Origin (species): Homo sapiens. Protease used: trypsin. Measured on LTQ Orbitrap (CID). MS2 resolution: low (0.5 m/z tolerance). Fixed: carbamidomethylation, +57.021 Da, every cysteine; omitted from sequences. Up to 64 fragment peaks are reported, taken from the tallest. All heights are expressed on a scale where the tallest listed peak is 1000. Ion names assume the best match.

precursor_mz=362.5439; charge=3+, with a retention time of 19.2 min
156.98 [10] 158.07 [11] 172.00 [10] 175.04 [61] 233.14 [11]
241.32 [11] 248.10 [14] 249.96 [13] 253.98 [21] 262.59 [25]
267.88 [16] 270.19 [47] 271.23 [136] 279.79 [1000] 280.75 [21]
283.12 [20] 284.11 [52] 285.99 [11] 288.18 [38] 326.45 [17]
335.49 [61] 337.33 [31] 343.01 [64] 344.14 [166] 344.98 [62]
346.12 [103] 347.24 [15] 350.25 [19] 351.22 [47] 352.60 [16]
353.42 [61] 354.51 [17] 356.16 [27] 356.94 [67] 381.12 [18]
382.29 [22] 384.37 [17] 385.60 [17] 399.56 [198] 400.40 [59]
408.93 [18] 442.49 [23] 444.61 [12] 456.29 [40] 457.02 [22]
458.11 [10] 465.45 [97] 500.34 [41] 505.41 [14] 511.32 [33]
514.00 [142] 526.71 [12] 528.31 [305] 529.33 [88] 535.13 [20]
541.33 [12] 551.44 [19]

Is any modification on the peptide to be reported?
No modifications to list.

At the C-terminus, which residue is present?
Arginine, symbol R.

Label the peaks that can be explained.
y_1 +R (175.04), y_2 +L (288.18), y_4^2 +NR (279.79), y_5^2 +E (344.14), y_7^2 +LE (465.45), b_4 (528.31), y_2-17 or y_4-17^2 (271.23), b_6^2 or y_6-18^2 (399.56), b_4 13C (529.33)

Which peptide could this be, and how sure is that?
RLEENRLR (99%)

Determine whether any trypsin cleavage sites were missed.
Cleavage did not occur after R1 and R6; the total is 2.